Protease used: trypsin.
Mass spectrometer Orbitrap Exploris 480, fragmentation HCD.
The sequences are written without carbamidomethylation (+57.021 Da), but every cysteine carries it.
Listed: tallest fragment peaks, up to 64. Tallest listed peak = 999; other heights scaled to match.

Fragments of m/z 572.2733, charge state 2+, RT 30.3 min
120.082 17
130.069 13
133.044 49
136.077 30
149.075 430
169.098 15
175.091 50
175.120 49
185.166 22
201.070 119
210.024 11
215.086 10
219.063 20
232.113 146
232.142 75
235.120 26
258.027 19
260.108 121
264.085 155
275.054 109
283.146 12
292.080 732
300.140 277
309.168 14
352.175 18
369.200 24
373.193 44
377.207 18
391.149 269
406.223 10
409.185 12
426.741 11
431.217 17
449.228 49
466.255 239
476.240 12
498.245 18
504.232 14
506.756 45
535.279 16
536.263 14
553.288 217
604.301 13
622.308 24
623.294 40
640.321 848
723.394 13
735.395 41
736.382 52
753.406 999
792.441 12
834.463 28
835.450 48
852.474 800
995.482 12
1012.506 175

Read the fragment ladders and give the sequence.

Given a precursor m/z of 572.2733 and a charge of 2+, the neutral mass equals 1142.532 Da.

We read the y series from the C-terminus, starting from water plus a proton (19.018):
y1 175.120: +156.102 = R
y2 232.142: +57.022 = G
y3 369.200: +137.058 = H
y4 466.255: +97.055 = P
y5 553.288: +87.033 = S
y6 640.321: +87.033 = S
y7 753.406: +113.085 = L/I
y8 852.474: +99.068 = V
y9 1012.506: +160.032 = C(+57.02)
From the last y ion to the whole peptide (MH+): 131.03 = M

b ions read from the N-terminal end; the starting point is a proton (1.007):
b2 292.080: +291.073 = possibly C(+57.02) + M (order not shown)
b3 391.149: +99.069 = V
b4 504.232: +113.083 = L/I

Matched to MCVLSSPHGR, 1142.532 Da calc. The ladders do not distinguish L from I.

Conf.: 99%
Labelled peaks: 753.41 = y7, 640.32 = y6, 852.47 = y8, 292.08 = b2, 391.15 = b3, 466.26 = y4, 553.29 = y5, 1012.51 = y9, 264.09 = a2, 232.11 = internal CV-CO, 260.11 = internal CV, 232.14 = y2, 736.38 = y7-NH3, 175.12 = y1, 449.23 = y4-NH3, 133.04 = immonium C(cam), 835.45 = y8-NH3, 506.76 = y9(2+), 373.19 = internal CVL, 735.40 = y7-H2O, 623.29 = y6-NH3, 834.46 = y8-H2O, 235.12 = internal PH, 369.20 = y3, 622.31 = y6-H2O, 377.21 = y7(2+), 352.18 = y3-NH3, 498.25 = y9-NH3(2+), 535.28 = y5-H2O, 536.26 = y5-NH3, 504.23 = b4, 476.24 = a4, 995.48 = y9-NH3, 409.19 = internal SSPH, 426.74 = y8(2+)